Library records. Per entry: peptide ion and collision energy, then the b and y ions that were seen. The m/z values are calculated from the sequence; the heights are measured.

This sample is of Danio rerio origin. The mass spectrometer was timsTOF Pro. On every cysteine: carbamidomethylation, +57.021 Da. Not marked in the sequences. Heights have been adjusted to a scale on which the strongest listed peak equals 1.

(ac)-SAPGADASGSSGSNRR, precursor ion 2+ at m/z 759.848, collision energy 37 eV
978.4711   1.00 = y(10)
355.1612   0.59 = b(4)
445.2630   0.58 = y(3)
612.2624   0.47 = b(7)
1221.5566   0.46 = y(13)
532.2950   0.42 = y(4)
589.3165   0.35 = y(5)
907.4340   0.35 = y(9)
820.4020   0.31 = y(8)
676.3485   0.28 = y(6)
1093.4980   0.28 = y(11)
541.2253   0.16 = b(6)
699.2944   0.12 = b(8)
1164.5352   0.12 = y(12)

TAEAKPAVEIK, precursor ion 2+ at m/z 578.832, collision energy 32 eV
656.3978   1.00 = y(6)
302.1347   0.33 = b(3)
784.4927   0.18 = y(7)
855.5298   0.17 = y(8)
897.4677   0.16 = b(9)
559.3450   0.14 = y(5)
389.2395   0.13 = y(3)
501.2668   0.11 = b(5)
373.1718   0.11 = b(4)
984.5724   0.09 = y(9)
260.1969   0.07 = y(2)
598.3195   0.07 = b(6)
669.3566   0.07 = b(7)
488.3079   0.06 = y(4)
768.4250   0.06 = b(8)
1010.5517   0.05 = b(10)

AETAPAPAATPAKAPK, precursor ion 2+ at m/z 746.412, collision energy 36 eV
783.4723   1.00 = y(8)
541.2617   0.85 = b(6)
302.1347   0.83 = b(3)
611.3875   0.82 = y(6)
951.5622   0.68 = y(10)
373.1718   0.67 = b(4)
470.2245   0.52 = b(5)
854.5095   0.51 = y(9)
1119.6521   0.47 = y(12)
1022.5993   0.31 = y(11)
712.4352   0.30 = y(7)
201.0870   0.27 = b(2)
1049.5262   0.25 = b(12)
315.2027   0.21 = y(3)
244.1656   0.21 = y(2)
443.2976   0.19 = y(4)
1248.6583   0.19 = b(14)
1291.7368   0.14 = y(14)
709.3516   0.12 = b(8)
881.4363   0.12 = b(10)
514.3348   0.12 = y(5)
1190.6892   0.12 = y(13)
638.3144   0.05 = b(7)
780.3887   0.05 = b(9)

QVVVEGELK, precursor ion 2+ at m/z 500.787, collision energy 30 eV
674.3719   1.00 = y(6)
575.3035   0.71 = y(5)
773.4404   0.58 = y(7)
446.2609   0.38 = y(4)
426.2711   0.30 = b(4)
872.5088   0.22 = y(8)
260.1969   0.10 = y(2)
389.2395   0.09 = y(3)

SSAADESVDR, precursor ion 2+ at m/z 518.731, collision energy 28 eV
791.3530   1.00 = y(7)
605.2889   0.42 = y(5)
720.3159   0.27 = y(6)
246.1084   0.20 = b(3)
862.3901   0.14 = y(8)
432.1725   0.10 = b(5)
389.2143   0.08 = y(3)
561.2151   0.07 = b(6)
476.2463   0.06 = y(4)
290.1459   0.05 = y(2)
317.1456   0.05 = b(4)
949.4221   0.05 = y(9)
648.2471   0.01 = b(7)
862.3425   0.01 = b(9)

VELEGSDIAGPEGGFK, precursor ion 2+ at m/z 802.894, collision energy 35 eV
691.3409   1.00 = y(7)
615.2985   0.72 = b(6)
342.2024   0.71 = b(3)
471.2449   0.71 = b(4)
408.2242   0.61 = y(4)
537.2667   0.60 = y(5)
229.1183   0.58 = b(2)
294.1812   0.54 = y(2)
914.4465   0.52 = b(9)
1376.6692   0.48 = y(14)
1134.5426   0.36 = y(12)
634.3195   0.35 = y(6)
762.3781   0.28 = y(8)
528.2664   0.27 = b(5)
875.4622   0.24 = y(9)
843.4094   0.22 = b(8)
730.3254   0.14 = b(7)
990.4891   0.13 = y(10)
1077.5211   0.12 = y(11)
1263.5852   0.12 = y(13)

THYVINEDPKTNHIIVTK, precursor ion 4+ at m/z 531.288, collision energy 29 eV
402.1772   1.00 = b(3)
501.2456   0.56 = b(4)
460.3130   0.52 = y(4)
347.2289   0.42 = y(3)
575.8508   0.39 = y(10)++
614.3297   0.34 = b(5)
527.3244   0.28 = y(9)++
239.1139   0.18 = b(2)
412.7531   0.16 = y(7)++
754.9070   0.16 = y(13)++
697.8856   0.14 = y(12)++
248.1605   0.14 = y(2)
355.7316   0.13 = y(6)++
824.4988   0.10 = y(7)
860.9832   0.10 = y(15)++
429.2112   0.09 = b(7)++
463.2769   0.08 = y(8)++
573.3970   0.08 = y(5)
888.4574   0.08 = b(15)++
775.3734   0.08 = b(13)++
857.4152   0.07 = b(7)
649.8224   0.07 = b(11)++
831.9153   0.06 = b(14)++
728.3726   0.06 = b(6)
811.4490   0.06 = y(14)++
1069.4949   0.06 = b(9)
633.3643   0.06 = y(11)++
706.8439   0.05 = b(12)++
710.4559   0.05 = y(6)
925.5466   0.05 = y(8)
1150.6942   0.05 = y(10)
972.4421   0.03 = b(8)
1053.6415   0.02 = y(9)
535.2511   0.02 = b(9)++

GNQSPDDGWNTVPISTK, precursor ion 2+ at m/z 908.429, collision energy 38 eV
248.1605   1.00 = y(2)
545.3293   0.55 = y(5)
300.1302   0.43 = b(3)
745.4454   0.41 = y(7)
335.1925   0.38 = y(3)
387.1623   0.36 = b(4)
484.2150   0.18 = b(5)

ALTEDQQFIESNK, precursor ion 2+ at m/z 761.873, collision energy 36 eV
477.2303   1.00 = y(4)
590.3144   0.78 = y(5)
348.1877   0.69 = y(3)
737.3828   0.41 = y(6)
261.1557   0.37 = y(2)
786.3629   0.31 = b(7)
865.4414   0.27 = y(7)
530.2457   0.23 = b(5)
658.3043   0.23 = b(6)
1046.5153   0.21 = b(9)
1338.6172   0.20 = y(11)
415.2187   0.16 = b(4)
933.4312   0.15 = b(8)
993.5000   0.15 = y(8)
1237.5696   0.12 = y(10)
286.1761   0.07 = b(3)
1108.5270   0.06 = y(9)

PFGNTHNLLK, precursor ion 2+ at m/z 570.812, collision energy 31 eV
896.4948   1.00 = y(8)
768.3423   0.93 = b(7)
260.1969   0.63 = y(2)
487.3239   0.57 = y(4)
881.4265   0.54 = b(8)
654.2994   0.38 = b(6)
1043.5632   0.35 = y(9)
725.4304   0.34 = y(6)
373.2809   0.28 = y(3)
517.2405   0.23 = b(5)
624.3828   0.23 = y(5)
302.1499   0.19 = b(3)
839.4734   0.10 = y(7)
245.1284   0.08 = b(2)
416.1928   0.08 = b(4)
994.5105   0.08 = b(9)

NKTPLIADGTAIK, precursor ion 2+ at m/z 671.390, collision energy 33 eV
344.1928   1.00 = b(3)
243.1452   0.64 = b(2)
788.4512   0.60 = y(8)
331.2340   0.40 = y(3)
998.5881   0.39 = y(10)
675.3672   0.39 = y(7)
1011.5469   0.36 = b(10)
489.3031   0.35 = y(5)
604.3301   0.32 = y(6)
260.1969   0.28 = y(2)
910.4993   0.25 = b(9)
441.2456   0.18 = b(4)
554.3297   0.16 = b(5)
901.5353   0.14 = y(9)
853.4778   0.13 = b(8)
1099.6357   0.12 = y(11)
738.4509   0.09 = b(7)
667.4138   0.07 = b(6)
1082.5841   0.06 = b(11)

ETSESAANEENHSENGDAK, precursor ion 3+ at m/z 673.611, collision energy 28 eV
894.8670   1.00 = y(17)++
743.3137   0.89 = y(14)++
550.7338   0.41 = y(10)++
786.8297   0.30 = y(15)++
720.3159   0.27 = y(7)
486.2125   0.27 = y(9)++
707.7951   0.25 = y(13)++
615.2551   0.24 = y(11)++
901.3408   0.24 = b(17)++
672.2766   0.22 = y(12)++
447.1722   0.22 = b(4)
851.3510   0.21 = y(16)++
318.1296   0.18 = b(3)
633.2839   0.17 = y(6)
945.3908   0.13 = y(18)++
857.3748   0.10 = y(8)
605.2413   0.07 = b(6)
534.2042   0.06 = b(5)
758.2952   0.06 = b(14)++